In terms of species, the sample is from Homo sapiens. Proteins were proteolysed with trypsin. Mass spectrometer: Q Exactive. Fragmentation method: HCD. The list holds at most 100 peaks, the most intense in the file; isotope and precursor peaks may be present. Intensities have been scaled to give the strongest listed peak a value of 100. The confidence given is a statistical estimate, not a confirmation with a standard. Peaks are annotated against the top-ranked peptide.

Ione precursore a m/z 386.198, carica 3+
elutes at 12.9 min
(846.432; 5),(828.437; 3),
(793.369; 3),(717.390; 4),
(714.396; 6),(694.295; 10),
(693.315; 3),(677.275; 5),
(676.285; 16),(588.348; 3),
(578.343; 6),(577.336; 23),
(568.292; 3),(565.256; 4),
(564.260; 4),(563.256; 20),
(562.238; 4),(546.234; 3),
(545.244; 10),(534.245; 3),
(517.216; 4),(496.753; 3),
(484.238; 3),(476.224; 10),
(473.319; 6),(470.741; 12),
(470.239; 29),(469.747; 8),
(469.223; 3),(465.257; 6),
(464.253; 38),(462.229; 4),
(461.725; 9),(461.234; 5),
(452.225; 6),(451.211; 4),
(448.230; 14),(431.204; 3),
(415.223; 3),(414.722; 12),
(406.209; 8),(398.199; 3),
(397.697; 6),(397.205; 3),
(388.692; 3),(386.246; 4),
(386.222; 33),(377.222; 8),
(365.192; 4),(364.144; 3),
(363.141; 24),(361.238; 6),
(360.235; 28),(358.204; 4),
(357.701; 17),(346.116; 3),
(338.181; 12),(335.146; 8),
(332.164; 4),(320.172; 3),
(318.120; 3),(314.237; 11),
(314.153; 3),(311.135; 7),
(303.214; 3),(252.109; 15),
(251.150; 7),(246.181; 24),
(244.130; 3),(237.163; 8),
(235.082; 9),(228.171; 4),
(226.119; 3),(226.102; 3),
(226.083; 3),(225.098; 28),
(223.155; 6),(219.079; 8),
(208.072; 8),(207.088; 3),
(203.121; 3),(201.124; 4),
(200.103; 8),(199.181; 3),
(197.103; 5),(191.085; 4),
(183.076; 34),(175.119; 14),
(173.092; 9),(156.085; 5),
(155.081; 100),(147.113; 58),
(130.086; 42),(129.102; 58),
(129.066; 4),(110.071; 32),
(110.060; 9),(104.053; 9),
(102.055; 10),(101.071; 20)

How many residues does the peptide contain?
The peptide has 10 residues.

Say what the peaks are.
147.113: y1
246.181: y2
377.222: y3
464.253: y4
577.336: y5
714.396: y6
357.701: y6++
828.437: y7
414.722: y7++
129.102: y1-H2O
130.086: y1-NH3
228.171: y2-H2O
406.209: y7-NH3++
469.747: y8-H2O++
470.239: y8-NH3++
183.076: b2-H2O
311.135: b3-H2O
562.238: b5-H2O
102.055: a1
173.092: a2
314.153: int ISM-H2O
320.172: int HIS-H2O
332.164: int ISM
338.181: int HIS
365.192: int NHI
452.225: int NHIS
469.223: int HISM
101.071: Imm-Q
104.053: Imm-M
110.071: Imm-H
358.204: y6++ isotope
415.223: y7++ isotope
465.257: y4 isotope
470.741: y8-NH3++ isotope
578.343: y5 isotope

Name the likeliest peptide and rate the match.
#1 EAQNHISMVK (prob. 0.99)

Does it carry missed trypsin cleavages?
It has none.

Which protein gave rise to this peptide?
Nebulette (NEBL, O76041), residues 775 to 784.

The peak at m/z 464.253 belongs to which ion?
m/z 464.253 is labelled y4, which refers to the last 4 residues (SMVK), charge 1+.

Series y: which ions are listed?
y1, y2, y3, y4, y5, y6 and y7.